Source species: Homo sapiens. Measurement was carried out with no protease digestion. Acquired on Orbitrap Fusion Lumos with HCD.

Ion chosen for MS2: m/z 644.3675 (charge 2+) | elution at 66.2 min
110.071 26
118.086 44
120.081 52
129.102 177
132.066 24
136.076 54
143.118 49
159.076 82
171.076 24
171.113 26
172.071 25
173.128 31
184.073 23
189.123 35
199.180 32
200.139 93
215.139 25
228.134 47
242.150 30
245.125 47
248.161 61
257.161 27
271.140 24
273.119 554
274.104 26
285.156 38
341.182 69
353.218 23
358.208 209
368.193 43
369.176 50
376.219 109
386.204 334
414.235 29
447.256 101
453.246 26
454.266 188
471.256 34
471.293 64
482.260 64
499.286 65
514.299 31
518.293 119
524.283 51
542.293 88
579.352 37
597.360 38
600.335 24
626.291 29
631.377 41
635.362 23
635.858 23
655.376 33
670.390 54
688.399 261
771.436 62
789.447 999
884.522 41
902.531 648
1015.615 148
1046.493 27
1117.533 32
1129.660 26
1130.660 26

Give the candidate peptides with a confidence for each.
TGNLITGLAAGAKT (confidence 99%)

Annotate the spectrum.
248.161 y2, 376.219 y4, 447.256 y5, 518.293 y6, 631.377 y7, 688.399 y8, 789.447 y9, 902.531 y10, 1015.615 y11, 1129.660 y12, 159.076 b2, 273.119 b3, 386.204 b4, 499.286 b5, 600.335 b6, 358.208 y4-H2O, 670.390 y8-H2O, 771.436 y9-H2O, 884.522 y10-H2O, 368.193 b4-H2O, 369.176 b4-NH3, 482.260 b5-NH3, 245.125 a3, 471.293 a5, 635.362 prec-H2O^2+, 635.858 prec-NH3^2+, 143.118 int GL-CO, 171.113 int GL, 172.071 int GN, 200.139 int AK, 215.139 int IT, 228.134 int NL, 242.150 int GLA, 257.161 int GAK, 271.140 int AAGA, 285.156 int GNL, 1130.660 y12 M+1

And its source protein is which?
Carbamoyl-phosphate synthase [ammonia], mitochondrial (CPS1, P31327), residues 295 to 308.

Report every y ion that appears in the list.
y2, y4, y5, y6, y7, y8, y9, y10, y11 and y12.

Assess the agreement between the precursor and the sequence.
Calculation gives m/z 644.3670, hence an error of +0.8 ppm.